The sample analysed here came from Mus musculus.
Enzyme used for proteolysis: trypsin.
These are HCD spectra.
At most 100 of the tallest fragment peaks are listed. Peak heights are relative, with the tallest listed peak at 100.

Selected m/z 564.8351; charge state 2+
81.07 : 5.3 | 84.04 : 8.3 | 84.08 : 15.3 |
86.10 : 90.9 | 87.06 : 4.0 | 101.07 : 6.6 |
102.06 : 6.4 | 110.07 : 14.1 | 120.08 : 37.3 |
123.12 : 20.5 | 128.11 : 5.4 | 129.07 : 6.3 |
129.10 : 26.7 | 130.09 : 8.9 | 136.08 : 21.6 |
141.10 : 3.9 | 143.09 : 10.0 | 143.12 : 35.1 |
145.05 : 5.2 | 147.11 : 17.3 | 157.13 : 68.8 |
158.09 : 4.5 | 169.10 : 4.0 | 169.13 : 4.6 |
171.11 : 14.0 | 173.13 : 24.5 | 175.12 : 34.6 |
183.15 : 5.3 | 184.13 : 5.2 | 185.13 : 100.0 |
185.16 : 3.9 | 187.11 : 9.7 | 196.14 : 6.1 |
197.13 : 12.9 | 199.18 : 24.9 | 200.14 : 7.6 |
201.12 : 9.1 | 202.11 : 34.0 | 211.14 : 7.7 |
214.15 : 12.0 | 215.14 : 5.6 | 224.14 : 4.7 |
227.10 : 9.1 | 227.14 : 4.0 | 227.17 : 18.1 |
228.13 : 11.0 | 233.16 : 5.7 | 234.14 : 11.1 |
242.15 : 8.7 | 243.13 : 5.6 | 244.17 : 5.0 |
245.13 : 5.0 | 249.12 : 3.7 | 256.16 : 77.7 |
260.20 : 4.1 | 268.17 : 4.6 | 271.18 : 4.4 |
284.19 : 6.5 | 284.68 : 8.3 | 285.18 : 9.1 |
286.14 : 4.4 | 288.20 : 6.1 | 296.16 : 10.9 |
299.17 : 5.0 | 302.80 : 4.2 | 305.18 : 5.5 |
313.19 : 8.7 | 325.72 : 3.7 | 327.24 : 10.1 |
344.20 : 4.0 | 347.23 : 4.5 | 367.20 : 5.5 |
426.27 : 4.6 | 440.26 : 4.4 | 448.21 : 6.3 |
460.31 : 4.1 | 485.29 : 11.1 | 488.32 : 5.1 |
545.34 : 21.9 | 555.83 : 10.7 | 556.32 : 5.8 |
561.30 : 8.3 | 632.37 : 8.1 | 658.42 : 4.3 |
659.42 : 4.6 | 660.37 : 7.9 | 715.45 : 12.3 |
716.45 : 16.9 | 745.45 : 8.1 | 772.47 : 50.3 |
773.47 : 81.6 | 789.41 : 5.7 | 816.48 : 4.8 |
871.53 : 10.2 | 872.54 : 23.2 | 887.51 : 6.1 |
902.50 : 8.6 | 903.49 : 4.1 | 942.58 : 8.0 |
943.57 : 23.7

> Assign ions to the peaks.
[(147.11, "y1"), (234.14, "y2"), (347.23, "y3"), (460.31, "y4"), (632.37, "y6"), (745.45, "y7"), (816.48, "y8"), (887.51, "y9"), (242.15, "b2"), (313.19, "b3"), (129.10, "y1-H2O"), (130.09, "y1-NH3"), (224.14, "b2-H2O"), (296.16, "b3-NH3"), (367.20, "b4-NH3"), (101.07, "a1"), (214.15, "a2"), (555.83, "parent-H2O^2"), (556.32, "parent-NH3^2"), (84.04, "immonium Q-NH3"), (84.08, "immonium K-NH3"), (86.10, "immonium L/I")]

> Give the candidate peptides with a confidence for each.
QLAALGDILSK
Assignment confidence: high
Probably mixed in: ALAVGGLGSIIR/2 at m/z 563.85, with y1 175.12, b2 185.13, b3 256.16, y2 288.20, y4 488.32, y5 545.34, y6 658.42, y7 715.45, y8 772.47, y9 871.53, y10 942.58